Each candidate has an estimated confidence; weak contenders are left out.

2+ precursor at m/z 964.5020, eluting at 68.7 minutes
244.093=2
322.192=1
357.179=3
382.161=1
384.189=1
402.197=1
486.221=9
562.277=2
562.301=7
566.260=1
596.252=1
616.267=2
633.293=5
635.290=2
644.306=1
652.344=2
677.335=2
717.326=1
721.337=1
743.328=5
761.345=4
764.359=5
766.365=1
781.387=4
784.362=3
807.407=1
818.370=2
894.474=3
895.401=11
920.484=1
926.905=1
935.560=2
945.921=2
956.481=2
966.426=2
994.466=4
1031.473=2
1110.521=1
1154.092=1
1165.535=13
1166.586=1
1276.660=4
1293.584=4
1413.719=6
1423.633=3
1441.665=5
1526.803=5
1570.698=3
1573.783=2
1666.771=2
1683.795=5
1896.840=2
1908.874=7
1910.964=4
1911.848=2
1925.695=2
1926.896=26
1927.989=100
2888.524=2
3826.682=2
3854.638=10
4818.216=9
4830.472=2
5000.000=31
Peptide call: SNTVIHELNLQIEDFR, probability 0.65; alternatively SNTIVHELNLQIEDFR, probability 0.10
Observed mass: 1926.989 Da
Annotated peaks for the first candidate: {"322.19": "y2", "384.19": "b4-H2O", "402.20": "b4", "566.26": "y4", "652.34": "b6", "764.36": "b7-NH3", "781.39": "b7", "807.41": "y6", "894.47": "b8", "920.48": "y7", "1276.66": "y10", "1413.72": "y11", "1526.80": "y12", "1927.99": "precursor"}

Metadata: Species: Adineta vaga. The digesting enzyme was trypsin. Acquisition instrument: timsTOF Pro.